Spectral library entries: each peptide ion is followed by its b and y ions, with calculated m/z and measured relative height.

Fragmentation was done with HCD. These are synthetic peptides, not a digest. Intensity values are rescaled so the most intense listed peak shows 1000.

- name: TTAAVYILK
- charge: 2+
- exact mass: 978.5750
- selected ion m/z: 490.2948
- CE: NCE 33
m/z (Th),Abundance,label
147.113,225,y(1)
203.103,500,b(2)
260.197,400,y(2)
274.140,72,b(3)
318.210,5,y(5)^2
345.177,55,b(4)
353.729,4,y(6)^2
373.281,288,y(3)
439.771,7,y(8)^2
444.245,15,b(5)
536.344,448,y(4)
607.309,7,b(6)
635.413,308,y(5)
706.450,610,y(6)
777.487,1000,y(7)
878.535,126,y(8)

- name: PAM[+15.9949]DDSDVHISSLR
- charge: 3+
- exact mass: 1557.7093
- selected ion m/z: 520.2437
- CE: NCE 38
m/z (Th),Abundance,label
169.097,414,b(2)
175.119,746,y(1)
288.203,274,y(2)
316.133,69,b(3)
356.709,503,y(6)^2
375.235,139,y(3)
406.243,78,y(7)^2
431.159,50,b(4)
462.267,863,y(4)
564.786,59,y(10)^2
575.351,1000,y(5)
622.299,128,y(11)^2
695.817,70,y(12)^2
712.410,521,y(6)
748.245,139,b(7)
811.478,132,y(7)
926.505,86,y(8)
1013.537,97,y(9)
1243.591,125,y(11)

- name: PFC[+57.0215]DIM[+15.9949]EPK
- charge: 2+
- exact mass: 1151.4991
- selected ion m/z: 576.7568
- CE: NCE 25
m/z (Th),Abundance,label
147.113,15,y(1)
244.166,332,y(2)
245.128,457,b(2)
373.208,33,y(3)
405.159,153,b(3)
454.696,56,y(7)^2
520.186,111,b(4)
520.244,52,y(4)
528.230,222,y(8)^2
633.328,126,y(5)
748.355,262,y(6)
780.305,40,b(6)
908.385,1000,y(7)
1006.401,4,b(8)
1055.454,413,y(8)

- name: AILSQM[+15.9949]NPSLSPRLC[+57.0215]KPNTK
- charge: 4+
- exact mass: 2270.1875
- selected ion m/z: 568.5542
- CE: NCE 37
m/z (Th),Abundance,label
147.113,200,y(1)
185.128,459,b(2)
248.160,93,y(2)
298.213,55,b(3)
459.256,332,y(4)
499.945,108,y(13)^3
557.313,167,y(9)^2
600.830,288,y(10)^2
657.372,256,y(11)^2
700.888,304,y(12)^2
749.414,1000,y(13)^2
806.435,206,y(14)^2
871.434,60,b(8)
879.953,96,y(15)^2
1200.652,41,y(10)

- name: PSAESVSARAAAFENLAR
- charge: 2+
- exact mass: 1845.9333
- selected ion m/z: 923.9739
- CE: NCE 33
m/z (Th),Abundance,label
175.119,832,y(1)
185.092,159,b(2)
246.156,122,y(2)
256.129,166,b(3)
359.240,55,y(3)
385.172,404,b(4)
472.204,173,b(5)
473.283,535,y(4)
549.781,42,b(12)^2
559.807,48,y(10)^2
571.272,79,b(6)
595.325,85,y(11)^2
602.326,66,y(5)
638.841,114,y(12)^2
658.304,33,b(7)
687.836,88,b(14)^2
731.892,1000,y(14)^2
744.857,245,b(15)^2
749.394,127,y(6)
796.413,56,y(15)^2
801.400,145,b(16)^2
820.431,156,y(7)
831.932,121,y(16)^2
836.918,77,b(17)^2
875.448,156,y(17)^2
885.442,166,b(9)
891.468,248,y(8)
956.480,58,b(10)
962.505,434,y(9)
1027.517,95,b(11)
1098.554,112,b(12)
1245.622,76,b(13)
1374.665,306,b(14)
1488.708,114,b(15)
1601.792,62,b(16)
1672.829,210,b(17)